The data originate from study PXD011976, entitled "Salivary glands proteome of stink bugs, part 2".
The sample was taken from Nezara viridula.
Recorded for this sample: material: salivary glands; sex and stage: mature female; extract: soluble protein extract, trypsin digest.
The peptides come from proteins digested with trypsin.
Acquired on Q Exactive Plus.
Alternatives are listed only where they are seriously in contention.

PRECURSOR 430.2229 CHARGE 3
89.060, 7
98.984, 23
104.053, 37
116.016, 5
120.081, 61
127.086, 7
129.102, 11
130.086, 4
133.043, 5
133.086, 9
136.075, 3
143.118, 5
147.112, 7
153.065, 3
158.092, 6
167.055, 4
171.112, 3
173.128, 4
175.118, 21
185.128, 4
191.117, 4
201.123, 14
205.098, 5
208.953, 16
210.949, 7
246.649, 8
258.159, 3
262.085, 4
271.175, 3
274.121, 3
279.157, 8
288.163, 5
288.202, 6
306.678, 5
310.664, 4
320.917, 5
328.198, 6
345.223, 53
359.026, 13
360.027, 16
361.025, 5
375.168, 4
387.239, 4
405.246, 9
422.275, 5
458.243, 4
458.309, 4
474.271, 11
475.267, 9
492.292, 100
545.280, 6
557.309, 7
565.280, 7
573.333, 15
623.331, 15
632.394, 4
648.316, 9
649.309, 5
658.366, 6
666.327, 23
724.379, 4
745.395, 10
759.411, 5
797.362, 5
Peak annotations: 175.118: y1 +R | 288.202: y2 +L | 345.223: y3 +G | 492.292: y4 +F | 246.649: y4^2 | 623.331: y5 +M | 724.379: y6 +T | 405.246: b3 +KYL | 565.280: b4 +C(+57.02) | 666.327: b5 +T | 797.362: b6 +M | 158.092: y1-NH3 | 271.175: y2-NH3 | 328.198: y3-NH3 | 475.267: y4-NH3 | 387.239: b3-H2O | 648.316: b5-H2O | 143.118: GL-CO internal | 171.112: GL internal | 205.098: FG internal | 262.085: C(+57.02)T internal | 274.121: LC(+57.02) internal | 375.168: LC(+57.02)T internal | 104.053: Imm-M | 120.081: Imm-F | 133.043: Imm-C(cam) | 136.075: Imm-Y
Proposed peptide: KYLC(+57.02)TMFGLR
Certainty: 99%
Error: +0.1 ppm; Matched intensity: 60%; Bonds covered: 7 of 9; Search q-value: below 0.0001; From protein: Large ribosomal subunit protein eL6 (NEZAVI_LOCUS12975, A0A9P0HM39); Observed mass: 1287.647 Da